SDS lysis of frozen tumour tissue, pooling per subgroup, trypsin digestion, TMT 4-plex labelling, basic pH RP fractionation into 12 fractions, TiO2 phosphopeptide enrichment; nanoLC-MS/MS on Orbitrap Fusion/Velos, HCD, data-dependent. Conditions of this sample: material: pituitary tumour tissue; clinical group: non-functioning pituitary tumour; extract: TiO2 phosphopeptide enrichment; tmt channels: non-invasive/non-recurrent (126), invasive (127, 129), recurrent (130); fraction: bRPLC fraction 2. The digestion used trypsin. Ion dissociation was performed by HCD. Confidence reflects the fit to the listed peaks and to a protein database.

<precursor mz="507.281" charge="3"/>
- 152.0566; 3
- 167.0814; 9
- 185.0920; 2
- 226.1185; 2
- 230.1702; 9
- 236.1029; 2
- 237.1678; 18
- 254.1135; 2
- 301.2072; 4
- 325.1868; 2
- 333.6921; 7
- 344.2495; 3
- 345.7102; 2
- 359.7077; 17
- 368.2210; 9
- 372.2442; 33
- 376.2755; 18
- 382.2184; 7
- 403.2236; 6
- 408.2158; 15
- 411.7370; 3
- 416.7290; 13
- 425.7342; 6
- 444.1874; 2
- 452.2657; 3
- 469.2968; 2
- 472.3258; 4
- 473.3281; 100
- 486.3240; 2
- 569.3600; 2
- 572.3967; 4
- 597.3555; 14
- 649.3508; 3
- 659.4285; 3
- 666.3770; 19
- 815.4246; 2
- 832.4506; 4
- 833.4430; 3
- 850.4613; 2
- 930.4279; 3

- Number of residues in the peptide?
  10 residues.

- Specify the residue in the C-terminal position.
  Lysine, i.e. K.

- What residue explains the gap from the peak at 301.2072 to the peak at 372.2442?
  The observed gap, 71.0370, agrees with the residue mass of alanine (A), 71.0371.

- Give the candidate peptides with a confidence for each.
  [TMT6plex]-AAPQS[Phospho]PSVPK[TMT6plex], secure, 99%

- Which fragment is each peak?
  [(376.2755, "y1"), (473.3281, "y2"), (237.1678, "y2^2"), (572.3967, "y3"), (659.4285, "y4"), (301.2072, "b1"), (372.2442, "b2"), (469.2968, "b3"), (597.3555, "b4"), (666.3770, "b5-H3PO4"), (850.4613, "b7-H3PO4"), (930.4279, "b7-H2O"), (344.2495, "a2"), (569.3600, "a4"), (167.0814, "int PS-H2O"), (185.0920, "int PS"), (226.1185, "int PQ"), (230.1702, "whole tag")]

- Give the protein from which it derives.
  Nuclear pore complex protein Nup155 (NUP155, O75694), residues 988 to 997.

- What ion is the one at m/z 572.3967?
  Ion: y3. m/z: 572.3967. Corresponds to the last 3 residues (VPK), charge 1+.